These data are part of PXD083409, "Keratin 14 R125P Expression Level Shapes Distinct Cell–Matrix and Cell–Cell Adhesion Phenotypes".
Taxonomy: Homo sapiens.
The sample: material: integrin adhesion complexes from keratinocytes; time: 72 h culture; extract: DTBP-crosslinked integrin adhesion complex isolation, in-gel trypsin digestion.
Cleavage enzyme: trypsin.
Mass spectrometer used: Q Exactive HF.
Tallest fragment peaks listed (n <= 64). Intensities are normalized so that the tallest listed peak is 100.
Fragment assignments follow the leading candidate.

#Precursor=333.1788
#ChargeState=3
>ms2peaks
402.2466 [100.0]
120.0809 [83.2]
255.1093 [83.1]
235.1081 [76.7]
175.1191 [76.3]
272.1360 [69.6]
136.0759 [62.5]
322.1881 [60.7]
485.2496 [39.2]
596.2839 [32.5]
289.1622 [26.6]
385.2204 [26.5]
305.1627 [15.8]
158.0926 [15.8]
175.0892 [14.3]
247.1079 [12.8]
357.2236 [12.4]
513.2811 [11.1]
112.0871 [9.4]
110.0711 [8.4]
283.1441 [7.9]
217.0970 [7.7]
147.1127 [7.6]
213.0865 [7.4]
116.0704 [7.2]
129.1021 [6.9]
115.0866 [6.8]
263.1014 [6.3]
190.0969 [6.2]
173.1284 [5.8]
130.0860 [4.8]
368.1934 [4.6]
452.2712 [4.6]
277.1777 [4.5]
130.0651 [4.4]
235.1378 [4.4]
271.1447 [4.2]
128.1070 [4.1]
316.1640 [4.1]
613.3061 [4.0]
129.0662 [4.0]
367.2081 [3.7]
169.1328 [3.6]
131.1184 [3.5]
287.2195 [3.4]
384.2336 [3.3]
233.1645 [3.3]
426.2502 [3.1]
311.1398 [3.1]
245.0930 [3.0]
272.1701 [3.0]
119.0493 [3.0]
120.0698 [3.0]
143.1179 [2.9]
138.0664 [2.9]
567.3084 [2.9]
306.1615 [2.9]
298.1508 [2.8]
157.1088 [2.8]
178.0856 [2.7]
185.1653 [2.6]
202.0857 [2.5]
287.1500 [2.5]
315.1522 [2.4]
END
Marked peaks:
175.1191: y1 +R
322.1881: y2 +F
485.2496: y3 +Y
613.3061: y4 +Q
272.1360: b2 +DR
385.2204: b3 +L
513.2811: b4 +Q
157.1088: y1-H2O
158.0926: y1-NH3
305.1627: y2-NH3
596.2839: y4-NH3
255.1093: b2-NH3
367.2081: b3-H2O
368.1934: b3-NH3
357.2236: a3
283.1441: int. YF-CO
311.1398: int. YF
112.0871: immonium R-NH3
120.0809: immonium F
136.0759: immonium Y
Peptide call: DRLQYFR
Probability correct: 98%
Modifications: none
Elemental formula: C45H68N14O12
Calculated monoisotopic mass: 996.5141 Da
Intensity explained: 61%
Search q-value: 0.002
Organism: Homo sapiens
Precursor neutral mass: 996.515 Da